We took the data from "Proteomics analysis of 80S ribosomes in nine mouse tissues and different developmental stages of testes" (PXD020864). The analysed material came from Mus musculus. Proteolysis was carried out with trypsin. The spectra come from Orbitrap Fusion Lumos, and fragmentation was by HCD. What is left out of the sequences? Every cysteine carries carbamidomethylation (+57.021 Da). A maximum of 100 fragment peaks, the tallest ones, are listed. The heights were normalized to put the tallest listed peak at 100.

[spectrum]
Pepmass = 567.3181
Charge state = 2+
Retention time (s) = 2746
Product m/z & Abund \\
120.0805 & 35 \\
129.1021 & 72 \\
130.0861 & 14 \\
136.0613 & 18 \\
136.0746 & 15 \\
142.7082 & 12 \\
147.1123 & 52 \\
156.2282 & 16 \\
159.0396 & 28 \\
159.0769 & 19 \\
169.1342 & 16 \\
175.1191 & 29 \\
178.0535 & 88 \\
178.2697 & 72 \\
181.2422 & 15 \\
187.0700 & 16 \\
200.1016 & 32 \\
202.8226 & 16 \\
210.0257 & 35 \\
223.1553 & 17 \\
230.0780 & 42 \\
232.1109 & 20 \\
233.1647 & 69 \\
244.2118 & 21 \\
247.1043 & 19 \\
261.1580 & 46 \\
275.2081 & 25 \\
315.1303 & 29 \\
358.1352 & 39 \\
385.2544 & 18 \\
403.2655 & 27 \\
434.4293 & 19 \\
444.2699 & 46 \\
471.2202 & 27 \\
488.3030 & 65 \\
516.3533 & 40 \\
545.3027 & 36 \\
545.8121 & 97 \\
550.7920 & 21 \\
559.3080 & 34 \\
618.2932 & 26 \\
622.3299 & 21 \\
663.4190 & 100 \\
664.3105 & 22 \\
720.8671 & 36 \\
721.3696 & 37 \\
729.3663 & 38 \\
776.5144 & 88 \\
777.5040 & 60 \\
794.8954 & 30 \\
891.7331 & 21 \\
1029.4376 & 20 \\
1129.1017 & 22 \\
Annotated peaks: 147.1123 is y1; 275.2081 is y2; 403.2655 is y3; 516.3533 is y4; 663.4190 is y5; 776.5144 is y6; 488.3030 is y8 2+; 159.0396 is b1; 230.0780 is b2; 358.1352 is b3; 471.2202 is b4; 618.2932 is b5; 129.1021 is y1-H2O; 130.0861 is y1-NH3; 385.2544 is y3-H2O; 444.2699 is y7-NH3 2+; 120.0805 is imm. F
Candidate peptides:
1. (carb)-DAQLFIQKK, fairly confident
Modifications: carbamylation on the N-terminus; Chemical formula: C51H84N14O15; Calculated mass: 1132.6241 Da; Precursor error: -2.1 ppm; Share of listed intensity explained: 40%; Cleavages seen: 8 of 8; Measured neutral mass: 1132.622 Da; Residues whose order the peaks leave open: none